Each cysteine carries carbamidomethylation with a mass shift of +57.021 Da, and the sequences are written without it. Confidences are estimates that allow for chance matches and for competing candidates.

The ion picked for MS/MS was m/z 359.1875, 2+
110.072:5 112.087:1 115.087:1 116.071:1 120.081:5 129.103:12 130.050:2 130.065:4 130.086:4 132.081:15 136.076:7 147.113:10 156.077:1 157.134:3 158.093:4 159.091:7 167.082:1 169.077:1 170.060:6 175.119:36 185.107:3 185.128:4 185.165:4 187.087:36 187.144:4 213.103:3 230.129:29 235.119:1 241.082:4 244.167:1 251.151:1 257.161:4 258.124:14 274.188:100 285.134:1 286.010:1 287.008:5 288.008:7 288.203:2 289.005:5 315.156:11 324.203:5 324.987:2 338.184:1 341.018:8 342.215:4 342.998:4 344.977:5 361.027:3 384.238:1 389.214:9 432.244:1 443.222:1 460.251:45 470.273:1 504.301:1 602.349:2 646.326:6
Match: AWADVR (prob. 98%)
Modified residues: none | Elemental formula: C32H48N10O9 | Intensity explained: 57% | Cleavages seen: 5 of 5 | Neutral mass: 716.360 Da | Order taken from the database: none
Peak labels:
ion	m/z
R-NH3 immonium	112.087
y1-NH3	158.093
W immonium	159.091
y1	175.119
a2	230.129
y2-NH3	257.161
b2	258.124
y2	274.188
y5-NH3²⁺	315.156
y3	389.214
y4-NH3	443.222
y4	460.251
y5	646.326

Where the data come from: The sample was sourced from Homo sapiens. The protease used was trypsin. Fragmentation by HCD.